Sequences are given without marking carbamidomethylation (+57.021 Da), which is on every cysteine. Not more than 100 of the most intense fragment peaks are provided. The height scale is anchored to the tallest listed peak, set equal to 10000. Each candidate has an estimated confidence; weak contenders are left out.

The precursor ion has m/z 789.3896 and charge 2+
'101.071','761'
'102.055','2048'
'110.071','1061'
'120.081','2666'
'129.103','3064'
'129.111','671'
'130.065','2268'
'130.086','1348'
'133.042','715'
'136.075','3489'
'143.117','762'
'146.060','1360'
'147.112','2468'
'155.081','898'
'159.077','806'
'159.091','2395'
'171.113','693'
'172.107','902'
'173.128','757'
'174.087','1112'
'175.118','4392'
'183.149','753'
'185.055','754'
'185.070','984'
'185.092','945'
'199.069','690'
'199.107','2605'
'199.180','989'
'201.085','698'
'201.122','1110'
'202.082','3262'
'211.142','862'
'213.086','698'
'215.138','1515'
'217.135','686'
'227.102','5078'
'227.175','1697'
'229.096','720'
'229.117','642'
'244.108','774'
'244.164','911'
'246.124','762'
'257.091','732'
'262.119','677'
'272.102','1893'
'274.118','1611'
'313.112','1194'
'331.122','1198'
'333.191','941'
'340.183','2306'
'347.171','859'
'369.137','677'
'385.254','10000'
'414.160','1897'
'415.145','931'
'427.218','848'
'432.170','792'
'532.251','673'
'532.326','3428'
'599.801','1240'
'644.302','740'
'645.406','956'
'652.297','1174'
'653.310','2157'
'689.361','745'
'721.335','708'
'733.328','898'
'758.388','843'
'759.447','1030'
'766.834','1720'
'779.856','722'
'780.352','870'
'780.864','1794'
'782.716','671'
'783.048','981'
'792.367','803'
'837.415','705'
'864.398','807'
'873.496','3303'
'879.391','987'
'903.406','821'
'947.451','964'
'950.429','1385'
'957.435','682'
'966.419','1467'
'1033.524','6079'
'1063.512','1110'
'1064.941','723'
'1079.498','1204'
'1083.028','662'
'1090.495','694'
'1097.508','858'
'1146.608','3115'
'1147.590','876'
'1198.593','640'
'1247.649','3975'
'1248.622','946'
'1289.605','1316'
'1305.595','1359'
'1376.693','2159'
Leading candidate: NSETLCNNLFPLR
Estimated confidence: high, 99%
Modified residues: only the fixed ones
Molecular formula: C67H108N20O22S
Explained intensity: 39%
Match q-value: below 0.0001
Protein: Auxin transport protein BIG (AXG93_4324s1370, A0A176VZX8)
Residues: 4899-4911
Residues the ladder does not order: N1-S2, P11-L12
Peaks accounted for: 385.254: y3; 1033.524: y8; 175.118: y1; 1247.649: y10; 532.326: y4; 873.496: y7; 202.082: b2; 1146.608: y9; 120.081: imm. F; 1376.693: y11; 102.055: imm. E; 414.160: b4-H2O; 780.864: p-NH3(2+); 331.122: b3; 313.112: b3-H2O; 174.087: a2; 759.447: y6; 645.406: y5; 415.145: b4-NH3; 432.170: b4; 185.055: b2-NH3; 133.042: imm. C(cam)

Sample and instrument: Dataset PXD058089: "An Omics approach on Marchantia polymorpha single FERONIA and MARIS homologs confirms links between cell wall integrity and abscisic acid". Taxon: Marchantia polymorpha. Experimental condition: run type: fraction series; material: thallus with rhizoids; pooled conditions: Tak-1, Tak-2, Mpfer-1, Mpmri-1; extract: strong cation exchange fractionation; fraction: SCX fraction 8. For digestion, trypsin was used. Instrument and fragmentation method: Q Exactive Plus, HCD.